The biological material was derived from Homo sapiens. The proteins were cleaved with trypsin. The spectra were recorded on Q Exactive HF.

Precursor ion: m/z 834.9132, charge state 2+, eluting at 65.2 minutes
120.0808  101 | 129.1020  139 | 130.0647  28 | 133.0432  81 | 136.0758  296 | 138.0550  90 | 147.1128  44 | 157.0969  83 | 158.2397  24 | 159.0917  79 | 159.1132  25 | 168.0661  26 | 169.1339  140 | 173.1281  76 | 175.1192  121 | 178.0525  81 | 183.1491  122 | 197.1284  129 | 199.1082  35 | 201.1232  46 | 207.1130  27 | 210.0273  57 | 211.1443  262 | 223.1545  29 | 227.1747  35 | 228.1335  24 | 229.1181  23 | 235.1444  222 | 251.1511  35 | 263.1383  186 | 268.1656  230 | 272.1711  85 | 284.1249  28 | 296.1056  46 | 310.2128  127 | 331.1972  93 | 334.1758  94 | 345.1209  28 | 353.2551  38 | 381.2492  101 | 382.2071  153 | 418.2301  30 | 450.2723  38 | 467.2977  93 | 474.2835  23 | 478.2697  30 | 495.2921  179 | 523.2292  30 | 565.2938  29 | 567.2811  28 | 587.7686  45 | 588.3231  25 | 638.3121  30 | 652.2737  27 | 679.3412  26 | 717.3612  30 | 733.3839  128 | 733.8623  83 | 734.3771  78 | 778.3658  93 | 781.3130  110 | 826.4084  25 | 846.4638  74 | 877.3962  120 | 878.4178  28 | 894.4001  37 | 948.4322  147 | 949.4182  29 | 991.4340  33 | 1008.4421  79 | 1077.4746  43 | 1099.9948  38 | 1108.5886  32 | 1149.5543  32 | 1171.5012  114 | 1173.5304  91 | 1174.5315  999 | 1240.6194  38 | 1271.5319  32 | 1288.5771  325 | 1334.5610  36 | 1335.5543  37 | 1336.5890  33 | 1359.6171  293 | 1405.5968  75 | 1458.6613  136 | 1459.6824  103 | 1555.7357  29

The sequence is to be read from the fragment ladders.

Taking the precursor at m/z 834.9132 with its charge of 2+, we get a neutral mass of 1667.812 Da.

Starting from water plus a proton (19.018), the y series reads from the C-terminus:
y1 175.1192: +156.1014 = R
y3 474.2835: +299.1643 = a gap that fits L/I + W (order open)
y4 588.3231: +114.0396 = N
y5 717.3612: +129.0381 = E
y6 877.3962: +160.0350 = C(+57.02)
y7 948.4322: +71.0360 = A
y8 1077.4746: +129.0424 = perhaps E
y9 1174.5315: +97.0569 = P
y10 1288.5771: +114.0456 = N
y11 1359.6171: +71.0400 = A
y13 1555.7357: +196.1186 = a gap that fits P + V (order open)
Spacing between the final y ion and MH+: 113.08 = L/I

Reading the b ions from the N-terminus, with a proton (1.007) as the start:
b2 211.1443: +210.1370 = a gap that fits L/I + P (order open)
b3 310.2128: +99.0685 = V
b4 381.2492: +71.0364 = A
b5 495.2921: +114.0429 = N

Between the cleavages of b 211.1443 and y 1555.7357, by the precursor mass: 97.05 = P

Result: LPVANP<129.0424>AC(cam)EN<299.1643>R, incomplete where a mass is shown. Any L could be I.

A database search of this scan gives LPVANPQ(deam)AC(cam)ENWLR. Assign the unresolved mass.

129.0424 Da is Q(deam), whose residues add up to 129.043.
299.1643 Da is WL, whose residues add up to 299.163.
The peptide's calculated mass is 1667.809 Da.

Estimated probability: 98%
Matched peaks: 175.12 -> y(1); 474.28 -> y(3); 588.32 -> y(4); 717.36 -> y(5); 877.40 -> y(6); 948.43 -> y(7); 1077.47 -> y(8); 1174.53 -> y(9); 587.77 -> y(9)++; 1288.58 -> y(10); 1359.62 -> y(11); 1458.66 -> y(12); 1555.74 -> y(13); 778.37 -> y(13)++; 211.14 -> b(2); 310.21 -> b(3); 381.25 -> b(4); 495.29 -> b(5); 1271.53 -> y(10)-NH3; 478.27 -> b(5)-NH3; 183.15 -> a(2); 353.26 -> a(4); 467.30 -> a(5); 826.41 -> p-NH3++; 169.13 -> int. PV-CO; 197.13 -> int. PV; 268.17 -> int. PVA; 382.21 -> int. PVAN; 133.04 -> C(cam) immonium; 159.09 -> W immonium